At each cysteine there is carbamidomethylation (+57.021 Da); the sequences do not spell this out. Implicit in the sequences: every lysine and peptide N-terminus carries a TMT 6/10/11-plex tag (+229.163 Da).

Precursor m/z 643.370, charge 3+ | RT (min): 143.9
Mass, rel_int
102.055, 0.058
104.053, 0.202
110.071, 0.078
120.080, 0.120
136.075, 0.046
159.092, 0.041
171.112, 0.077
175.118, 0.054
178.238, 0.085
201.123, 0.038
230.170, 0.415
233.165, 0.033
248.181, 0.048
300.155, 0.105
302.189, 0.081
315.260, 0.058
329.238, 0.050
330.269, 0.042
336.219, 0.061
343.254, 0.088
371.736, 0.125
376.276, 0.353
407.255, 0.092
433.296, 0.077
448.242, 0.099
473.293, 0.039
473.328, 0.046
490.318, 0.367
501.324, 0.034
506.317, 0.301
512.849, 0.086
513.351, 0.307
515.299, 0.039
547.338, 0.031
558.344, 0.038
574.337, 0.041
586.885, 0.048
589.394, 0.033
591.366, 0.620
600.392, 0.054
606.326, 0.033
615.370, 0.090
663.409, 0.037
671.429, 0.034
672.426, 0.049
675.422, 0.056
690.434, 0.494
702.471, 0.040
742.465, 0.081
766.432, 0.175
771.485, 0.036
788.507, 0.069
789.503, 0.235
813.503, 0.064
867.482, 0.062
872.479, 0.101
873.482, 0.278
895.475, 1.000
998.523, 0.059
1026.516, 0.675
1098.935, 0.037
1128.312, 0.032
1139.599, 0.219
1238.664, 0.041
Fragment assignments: b5 = 895.48, b6 = 1026.52, y3 = 591.37, y4 = 690.43, tag ion = 230.17, y2 = 490.32, y1 = 376.28, b2 = 506.32, y5 = 789.50, b7 = 1139.60, immonium M = 104.05, b4 = 766.43, b1 = 343.25, a5 = 867.48, a6 = 998.52, immonium E = 102.06, a1 = 315.26, y4-H2O = 672.43, immonium Y = 136.08, b8 = 1238.66, y3-NH3 = 574.34, y2-NH3 = 473.29, internal VT = 201.12, y5-H2O = 771.49
Peptide: IYPYEMLVVTNK, 99%
Modifications: only the fixed ones
Chemical formula: C85[13C]8H148N16[15N]2O23S
Explained intensity: 66%
Bonds covered: 10 of 11
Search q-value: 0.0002
Taxon: Felis catus

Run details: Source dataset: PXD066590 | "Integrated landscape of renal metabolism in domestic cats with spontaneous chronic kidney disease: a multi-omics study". Species sampled: Felis catus. Sample conditions: material: kidney medulla. The digestion used trypsin. Mass spectrometer: Orbitrap Fusion Lumos.